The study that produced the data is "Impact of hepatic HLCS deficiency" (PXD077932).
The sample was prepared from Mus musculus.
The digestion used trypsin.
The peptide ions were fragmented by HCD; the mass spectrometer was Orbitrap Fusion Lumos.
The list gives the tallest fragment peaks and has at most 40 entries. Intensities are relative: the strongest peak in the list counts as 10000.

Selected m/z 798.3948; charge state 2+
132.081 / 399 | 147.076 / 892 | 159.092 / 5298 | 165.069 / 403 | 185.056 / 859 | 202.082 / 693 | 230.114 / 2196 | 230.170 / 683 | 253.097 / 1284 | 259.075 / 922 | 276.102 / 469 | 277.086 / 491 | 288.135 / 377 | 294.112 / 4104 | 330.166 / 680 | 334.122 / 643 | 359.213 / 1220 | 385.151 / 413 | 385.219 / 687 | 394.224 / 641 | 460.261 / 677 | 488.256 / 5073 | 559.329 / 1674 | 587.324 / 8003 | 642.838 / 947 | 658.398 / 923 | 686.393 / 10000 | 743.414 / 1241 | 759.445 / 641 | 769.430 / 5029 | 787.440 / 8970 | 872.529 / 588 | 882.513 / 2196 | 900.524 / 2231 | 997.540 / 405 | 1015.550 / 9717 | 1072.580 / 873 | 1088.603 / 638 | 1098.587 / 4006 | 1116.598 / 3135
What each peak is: y1+ 147.076, y2+ 294.112, b1+ 359.213, b2+ 488.256, b3+ 587.324, b4+ 686.393, b5+ 787.440, b6+ 900.524, b7+ 1015.550, b8+ 1116.598, y2-CH4SO+ 230.114, y2-H2O+ 276.102, y2-NH3+ 277.086, b5-H2O+ 769.430, b6-H2O+ 882.513, b7-H2O+ 997.540, b8-H2O+ 1098.587, a2+ 460.261, a3+ 559.329, a4+ 658.398, a5+ 759.445, a6+ 872.529, a8+ 1088.603, int. TW 288.135, int. TID 330.166, int. WM[+15.9949] 334.122, immonium W 159.092, intact tag 230.170
First choice: [+229.1629]-EEVVTIDTWM[+15.9949]Q
Conf.: confident
Modifications: a TMT 6/10/11-plex tag on the N-terminus and oxidation on M10
Monoisotopic mass: 1594.7752 Da
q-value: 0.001